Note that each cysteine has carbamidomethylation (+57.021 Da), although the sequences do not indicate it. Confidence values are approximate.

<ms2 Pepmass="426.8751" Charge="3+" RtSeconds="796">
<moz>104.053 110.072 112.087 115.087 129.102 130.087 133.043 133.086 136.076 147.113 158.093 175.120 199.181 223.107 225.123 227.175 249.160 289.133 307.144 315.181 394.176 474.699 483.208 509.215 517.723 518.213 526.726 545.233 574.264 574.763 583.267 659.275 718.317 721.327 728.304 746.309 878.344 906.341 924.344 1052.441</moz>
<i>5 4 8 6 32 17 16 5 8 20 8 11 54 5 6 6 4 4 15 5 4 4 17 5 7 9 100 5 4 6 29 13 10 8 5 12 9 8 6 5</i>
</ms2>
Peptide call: IISNRGEN[+0.9840]SCK
Estimated probability: 50%
Other contenders: IISN[+0.9840]RGENSCK (prob. 45%)
Source protein: Epidermal growth factor receptor (EGFR, P00533); Position in protein: 490-500; Organism: Homo sapiens
Peak labels (top candidate): 526.726 = y9++, 199.181 = a2, 129.102 = y1-H2O, 583.267 = y10++, 147.113 = y1, 130.087 = y1-NH3, 483.208 = y8++, 133.043 = immonium C(cam), 307.144 = y2, 518.213 = y9-NH3++, 112.087 = immonium R-NH3, 517.723 = y9-H2O++, 227.175 = b2, 574.763 = y10-H2O++ M+1, 1052.441 = y9, 289.133 = y2-H2O, 574.264 = y10-H2O++, 474.699 = y8-NH3++, 394.176 = y3

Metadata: Source species: Homo sapiens. Experimental condition: material: cells; genotype: EGFR Y998A; treatment: EGF; extract: EGFR immunoprecipitate; method: AP-MS, Q Exactive. Digestion protease: trypsin. Fragmented by HCD.